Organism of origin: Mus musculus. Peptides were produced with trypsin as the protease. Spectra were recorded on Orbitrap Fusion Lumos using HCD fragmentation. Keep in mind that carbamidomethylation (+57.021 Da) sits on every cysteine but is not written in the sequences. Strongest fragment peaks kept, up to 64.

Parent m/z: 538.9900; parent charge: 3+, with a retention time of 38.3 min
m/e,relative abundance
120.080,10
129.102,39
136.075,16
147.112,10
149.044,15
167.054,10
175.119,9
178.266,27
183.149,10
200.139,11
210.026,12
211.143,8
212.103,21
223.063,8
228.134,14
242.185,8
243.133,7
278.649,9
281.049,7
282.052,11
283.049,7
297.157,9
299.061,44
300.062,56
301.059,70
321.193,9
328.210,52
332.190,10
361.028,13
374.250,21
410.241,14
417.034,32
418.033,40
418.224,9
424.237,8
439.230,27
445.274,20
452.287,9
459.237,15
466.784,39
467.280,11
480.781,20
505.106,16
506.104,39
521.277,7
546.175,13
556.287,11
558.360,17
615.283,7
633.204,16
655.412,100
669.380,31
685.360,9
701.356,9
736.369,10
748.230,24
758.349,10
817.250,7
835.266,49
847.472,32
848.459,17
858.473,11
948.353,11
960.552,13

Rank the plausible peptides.
#1 IKQKGEYLPLLQGK | 99%

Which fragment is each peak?
y1 147.112
y3 332.190
y4 445.274
y5 558.360
y6 655.412
y6++ 328.210
b2 242.185
b7 847.472
b7++ 424.237
b8 960.552
b8++ 480.781
y1-H2O 129.102
internal-PLLQ 452.287
imm. Y 136.075

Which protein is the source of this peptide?
Ornithine transcarbamylase, mitochondrial (Otc, P11725), residues 67 to 80.

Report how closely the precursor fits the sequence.
We calculate m/z 538.9908, so the error is -1.4 ppm.

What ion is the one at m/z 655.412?
The ion observed at m/z 655.412 is y6. It represents the last 6 residues (PLLQGK), charge 1+.

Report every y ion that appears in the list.
y1, y3, y4, y5 and y6.